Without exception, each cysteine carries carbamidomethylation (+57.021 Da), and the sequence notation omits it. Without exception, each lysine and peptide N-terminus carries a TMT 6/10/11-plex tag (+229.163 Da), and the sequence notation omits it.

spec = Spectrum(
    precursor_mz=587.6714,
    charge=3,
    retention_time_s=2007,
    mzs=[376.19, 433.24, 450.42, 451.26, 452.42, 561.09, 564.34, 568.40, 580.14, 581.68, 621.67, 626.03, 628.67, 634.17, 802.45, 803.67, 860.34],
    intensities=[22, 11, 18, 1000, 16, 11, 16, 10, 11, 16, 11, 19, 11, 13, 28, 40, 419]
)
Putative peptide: AKQDPEEEK (prob. 95%)
Modifications: only the fixed ones
Calculated monoisotopic mass: 1759.9925 Da
Error: -0.1 ppm
Backbone bonds with an ion: 2 of 8
Neutral mass: 1759.992 Da
Stretches of unproven order: A1-D4, P5-E8
Ion assignments: y1 = 376.19; y5 = 860.34; b4^2 = 451.26

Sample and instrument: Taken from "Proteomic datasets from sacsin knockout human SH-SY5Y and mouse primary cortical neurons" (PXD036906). Sample origin: Mus musculus. Protease for the digest: trypsin. The fragments were produced by CID. The fragment scans are low resolution (about ±0.5 m/z).